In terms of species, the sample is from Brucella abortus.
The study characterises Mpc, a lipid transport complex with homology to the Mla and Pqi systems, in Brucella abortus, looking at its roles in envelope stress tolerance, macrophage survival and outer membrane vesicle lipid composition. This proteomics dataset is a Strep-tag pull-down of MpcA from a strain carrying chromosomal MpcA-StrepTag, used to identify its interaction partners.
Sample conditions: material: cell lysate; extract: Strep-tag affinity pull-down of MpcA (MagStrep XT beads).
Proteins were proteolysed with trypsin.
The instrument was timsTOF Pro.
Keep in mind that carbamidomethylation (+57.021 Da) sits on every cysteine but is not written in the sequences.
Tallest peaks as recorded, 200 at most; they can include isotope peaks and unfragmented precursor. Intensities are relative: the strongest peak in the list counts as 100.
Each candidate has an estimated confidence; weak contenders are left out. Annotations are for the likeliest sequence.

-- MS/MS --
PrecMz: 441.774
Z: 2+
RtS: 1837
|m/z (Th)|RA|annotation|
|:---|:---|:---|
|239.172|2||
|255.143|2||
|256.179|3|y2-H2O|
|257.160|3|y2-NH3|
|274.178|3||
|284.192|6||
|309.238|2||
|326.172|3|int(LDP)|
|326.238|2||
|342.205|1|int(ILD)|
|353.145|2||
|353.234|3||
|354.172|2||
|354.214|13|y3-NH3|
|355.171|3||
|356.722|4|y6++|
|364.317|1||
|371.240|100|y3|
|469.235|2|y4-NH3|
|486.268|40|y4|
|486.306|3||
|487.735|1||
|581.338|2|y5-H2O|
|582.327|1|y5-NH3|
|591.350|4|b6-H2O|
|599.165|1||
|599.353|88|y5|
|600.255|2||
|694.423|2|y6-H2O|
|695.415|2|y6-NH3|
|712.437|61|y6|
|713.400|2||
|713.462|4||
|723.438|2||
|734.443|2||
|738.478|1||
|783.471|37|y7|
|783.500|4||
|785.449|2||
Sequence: VAILDPVR
Est. probability: 0.99
Modified residues: none
Chemical formula: C40H71N11O11
Calculated mass: 881.5335 Da
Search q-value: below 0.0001
From protein: Transcriptional regulator, AsnC family (BruAb1_0880, Q57DN8)
Residues: 51-58
Residues whose order the peaks leave open: P6-R8